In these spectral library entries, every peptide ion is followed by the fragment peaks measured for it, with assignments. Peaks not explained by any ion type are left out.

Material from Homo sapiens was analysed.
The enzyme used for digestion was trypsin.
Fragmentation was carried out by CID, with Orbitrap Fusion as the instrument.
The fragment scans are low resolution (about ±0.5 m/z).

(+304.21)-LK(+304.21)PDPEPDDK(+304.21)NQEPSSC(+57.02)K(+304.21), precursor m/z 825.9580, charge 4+
531.8: 7339 b4²⁺
645.1: 948 b6²⁺
751.2: 311 b8²⁺
807.4: 1781 b13³⁺
843.7: 589 y9²⁺
882.6: 986 y5
883.6: 365 y5 iso1
901.0: 398 y10²⁺
1007.3: 1580 y12²⁺
1024.8: 399 b10²⁺
1120.3: 10000 y14²⁺
1226.4: 421 y16²⁺
1357.8: 296 a7
Confidence: 99%

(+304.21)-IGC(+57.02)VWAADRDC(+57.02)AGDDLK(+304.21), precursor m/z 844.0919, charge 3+
418.3: 1001 b1
451.3: 1998 y1
564.4: 5720 y2
677.6: 4280 y9²⁺
679.5: 3468 y3
680.5: 989 y3 iso1
725.1: 4168 b10²⁺
734.5: 1598 b4
770.6: 1229 y11²⁺
926.7: 10000 b14²⁺
948.7: 1063 y14²⁺
983.9: 5644 b15²⁺
1040.7: 1024 b16²⁺
1057.3: 5023 y16²⁺
1082.6: 1061 y7
1177.7: 2526 b8
Confidence: 99%

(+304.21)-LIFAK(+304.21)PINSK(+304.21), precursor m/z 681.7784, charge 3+
390.4: 538 a1
418.3: 2143 b1
451.4: 1515 y1
531.4: 1596 b2
538.4: 858 y2
591.6: 10000 b5²⁺
648.1: 1475 y6²⁺
652.4: 1798 y3
696.7: 916 b7²⁺
749.5: 530 b4
753.6: 1961 b8²⁺
757.1: 1731 y8²⁺
797.1: 877 b9²⁺
813.5: 2070 y9²⁺
862.6: 4538 y5
863.7: 1915 y5 iso1
Confidence: 99%